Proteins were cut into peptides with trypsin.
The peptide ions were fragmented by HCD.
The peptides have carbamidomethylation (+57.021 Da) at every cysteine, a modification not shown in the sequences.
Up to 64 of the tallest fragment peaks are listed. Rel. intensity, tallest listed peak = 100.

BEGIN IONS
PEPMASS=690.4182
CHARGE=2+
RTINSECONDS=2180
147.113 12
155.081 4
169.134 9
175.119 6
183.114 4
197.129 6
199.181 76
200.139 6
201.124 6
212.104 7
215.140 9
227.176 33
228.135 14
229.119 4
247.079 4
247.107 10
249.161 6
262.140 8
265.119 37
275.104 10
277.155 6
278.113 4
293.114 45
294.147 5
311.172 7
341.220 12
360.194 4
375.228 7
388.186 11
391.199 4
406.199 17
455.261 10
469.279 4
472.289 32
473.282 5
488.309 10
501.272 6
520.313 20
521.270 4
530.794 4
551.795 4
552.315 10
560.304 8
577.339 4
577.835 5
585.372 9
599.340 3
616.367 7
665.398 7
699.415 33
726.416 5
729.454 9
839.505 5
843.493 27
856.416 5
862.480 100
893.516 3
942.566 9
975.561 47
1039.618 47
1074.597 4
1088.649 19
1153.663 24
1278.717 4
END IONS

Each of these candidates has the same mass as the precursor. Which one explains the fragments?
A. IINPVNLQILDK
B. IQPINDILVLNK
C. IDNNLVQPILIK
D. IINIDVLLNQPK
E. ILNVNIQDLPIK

(A)
Matched b and y fragment ions: 14 for A, 1 for B, 2 for C, 8 for D and 8 for E.

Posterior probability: 99%
Fragment matches: {"199.18": "a2", "1039.62": "y9", "227.18": "b2", "843.49": "y7", "1153.66": "y10", "520.31": "y9^2", "147.11": "y1", "341.22": "b3", "455.26": "internal-VNLQ", "488.31": "y4", "552.32": "internal-PVNLQ", "942.57": "y8", "729.45": "y6", "262.14": "y2", "665.40": "internal-PVNLQI", "311.17": "internal-NPV", "616.37": "y5", "375.23": "y3", "469.28": "internal-NLQI", "577.34": "y10^2", "599.34": "y5-NH3"}